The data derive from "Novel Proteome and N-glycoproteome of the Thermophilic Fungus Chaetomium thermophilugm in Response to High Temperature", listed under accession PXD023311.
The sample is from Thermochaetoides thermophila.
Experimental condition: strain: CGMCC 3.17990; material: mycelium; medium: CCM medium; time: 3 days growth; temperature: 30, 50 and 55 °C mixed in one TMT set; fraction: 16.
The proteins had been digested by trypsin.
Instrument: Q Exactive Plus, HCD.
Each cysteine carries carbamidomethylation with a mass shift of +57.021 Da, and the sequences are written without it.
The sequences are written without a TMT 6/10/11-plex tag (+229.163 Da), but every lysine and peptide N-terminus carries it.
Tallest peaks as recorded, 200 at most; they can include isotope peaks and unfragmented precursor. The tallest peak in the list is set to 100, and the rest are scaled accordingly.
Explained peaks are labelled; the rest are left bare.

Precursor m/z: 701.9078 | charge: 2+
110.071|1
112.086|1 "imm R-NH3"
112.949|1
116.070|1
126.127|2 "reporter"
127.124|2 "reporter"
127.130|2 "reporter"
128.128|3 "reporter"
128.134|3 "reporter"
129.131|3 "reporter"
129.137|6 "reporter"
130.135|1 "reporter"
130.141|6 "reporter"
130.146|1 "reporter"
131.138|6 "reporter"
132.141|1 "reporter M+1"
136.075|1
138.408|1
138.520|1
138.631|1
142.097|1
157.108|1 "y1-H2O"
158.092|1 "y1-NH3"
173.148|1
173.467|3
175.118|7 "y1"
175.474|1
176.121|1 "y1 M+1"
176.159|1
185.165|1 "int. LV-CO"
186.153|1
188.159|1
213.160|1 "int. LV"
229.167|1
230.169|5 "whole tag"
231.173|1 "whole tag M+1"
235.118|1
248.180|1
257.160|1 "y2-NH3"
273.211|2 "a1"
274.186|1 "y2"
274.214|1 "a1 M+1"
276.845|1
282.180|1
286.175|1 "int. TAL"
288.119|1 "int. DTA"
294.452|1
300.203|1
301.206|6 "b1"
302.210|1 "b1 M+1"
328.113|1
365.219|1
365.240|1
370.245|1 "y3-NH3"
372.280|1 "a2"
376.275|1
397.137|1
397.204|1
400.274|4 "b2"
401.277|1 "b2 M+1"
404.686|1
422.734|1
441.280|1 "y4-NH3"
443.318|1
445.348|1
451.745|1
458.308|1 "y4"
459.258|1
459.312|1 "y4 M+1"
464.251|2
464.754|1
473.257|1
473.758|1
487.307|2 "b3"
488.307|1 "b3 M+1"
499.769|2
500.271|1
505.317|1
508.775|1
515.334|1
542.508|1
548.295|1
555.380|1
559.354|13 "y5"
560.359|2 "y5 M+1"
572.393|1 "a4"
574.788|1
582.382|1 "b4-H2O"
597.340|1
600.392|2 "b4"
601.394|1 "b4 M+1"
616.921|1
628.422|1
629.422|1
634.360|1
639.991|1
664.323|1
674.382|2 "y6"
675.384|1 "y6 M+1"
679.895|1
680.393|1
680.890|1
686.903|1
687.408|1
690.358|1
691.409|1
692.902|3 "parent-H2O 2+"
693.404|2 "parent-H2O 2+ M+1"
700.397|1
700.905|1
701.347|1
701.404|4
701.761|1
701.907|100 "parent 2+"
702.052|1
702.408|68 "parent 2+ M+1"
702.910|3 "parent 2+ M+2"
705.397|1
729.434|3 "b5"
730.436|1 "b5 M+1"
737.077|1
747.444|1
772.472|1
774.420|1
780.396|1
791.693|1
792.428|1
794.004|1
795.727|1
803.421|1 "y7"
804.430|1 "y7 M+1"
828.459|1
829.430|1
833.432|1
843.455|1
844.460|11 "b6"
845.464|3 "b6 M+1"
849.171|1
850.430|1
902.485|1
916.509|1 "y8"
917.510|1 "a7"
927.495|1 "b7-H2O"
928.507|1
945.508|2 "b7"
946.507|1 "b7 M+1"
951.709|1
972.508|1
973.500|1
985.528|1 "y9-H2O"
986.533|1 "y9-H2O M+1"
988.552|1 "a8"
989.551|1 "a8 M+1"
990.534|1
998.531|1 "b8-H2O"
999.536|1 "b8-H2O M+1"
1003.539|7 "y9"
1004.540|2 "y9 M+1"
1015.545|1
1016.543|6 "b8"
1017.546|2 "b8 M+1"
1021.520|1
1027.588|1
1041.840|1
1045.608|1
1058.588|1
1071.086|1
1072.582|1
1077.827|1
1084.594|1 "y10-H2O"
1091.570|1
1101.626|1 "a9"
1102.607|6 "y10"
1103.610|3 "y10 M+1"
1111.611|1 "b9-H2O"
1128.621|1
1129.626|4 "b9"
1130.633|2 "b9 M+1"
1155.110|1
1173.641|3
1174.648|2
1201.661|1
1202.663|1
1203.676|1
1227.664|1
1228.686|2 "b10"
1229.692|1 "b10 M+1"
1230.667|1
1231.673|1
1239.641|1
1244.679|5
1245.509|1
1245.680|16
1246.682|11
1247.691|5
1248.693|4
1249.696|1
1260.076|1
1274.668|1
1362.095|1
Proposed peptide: AVSLEDTALVR
Match confidence: 0.99
Molecular formula: C58[13C]4H108N15[15N]O20
Bond coverage: 10 of 10
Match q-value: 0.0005
From protein: BTB domain-containing protein (CTHT_0050450, G0SD17)
Position in protein: 559-569
Taxon: Chaetomium thermophilum
Order taken from the database: none